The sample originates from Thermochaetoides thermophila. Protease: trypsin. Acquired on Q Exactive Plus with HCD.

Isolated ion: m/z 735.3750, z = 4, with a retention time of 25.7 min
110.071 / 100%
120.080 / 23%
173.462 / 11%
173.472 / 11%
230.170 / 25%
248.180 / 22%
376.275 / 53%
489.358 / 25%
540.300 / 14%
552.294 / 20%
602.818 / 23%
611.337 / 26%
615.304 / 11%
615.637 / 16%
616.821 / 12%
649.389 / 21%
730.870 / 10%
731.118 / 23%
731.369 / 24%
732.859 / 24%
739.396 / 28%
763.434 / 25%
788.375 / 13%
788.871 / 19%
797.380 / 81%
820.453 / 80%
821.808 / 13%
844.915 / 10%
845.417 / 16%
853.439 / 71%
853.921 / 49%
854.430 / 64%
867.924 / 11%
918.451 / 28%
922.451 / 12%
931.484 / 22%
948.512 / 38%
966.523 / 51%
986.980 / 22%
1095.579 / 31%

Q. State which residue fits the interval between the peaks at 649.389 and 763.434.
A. The spacing comes out at 114.045. That corresponds to asparagine (N), residue mass 114.043.

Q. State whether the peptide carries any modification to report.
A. Yes - a TMT 6/10/11-plex tag on the N-terminus, carbamidomethylation on C18 and a TMT 6/10/11-plex tag on K20.

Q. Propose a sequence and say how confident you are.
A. [+229.1629]-FYAQNLHTMEELHFQGNC[+57.0215]LK[+229.1629]
P(correct): 99%

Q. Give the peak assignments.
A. 110.071 = H immonium, 120.080 = F immonium, 230.170 = tag ion, 376.275 = y1, 489.358 = y2, 540.300 = b2, 552.294 = b7^2, 602.818 = b8^2, 611.337 = b3, 615.304 = b13^3, 615.637 = b13^3 iso1, 616.821 = y8^2, 649.389 = y3, 730.870 = prec-18^4, 731.118 = prec-17^4, 731.369 = prec-17^4 iso1, 732.859 = b10^2, 739.396 = b4, 763.434 = y4, 788.375 = b11-18^2, 788.871 = b11-17^2, 797.380 = b11^2, 820.453 = y5, 844.915 = b12-18^2, 845.417 = b12-17^2, 853.439 = b5, 853.921 = b12^2, 854.430 = b12^2 iso1, 867.924 = y12^2, 918.451 = y13^2, 922.451 = b13^2, 931.484 = y6-17, 948.512 = y6, 966.523 = b6, 986.980 = y14^2, 1095.579 = y7

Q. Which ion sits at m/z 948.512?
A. The peak at m/z 948.512 belongs to y6, i.e. the last 6 residues (QGNCLK), charge 1+.

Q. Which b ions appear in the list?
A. b2, b3, b4, b5, b6, b7, b8, b10, b11, b12 and b13.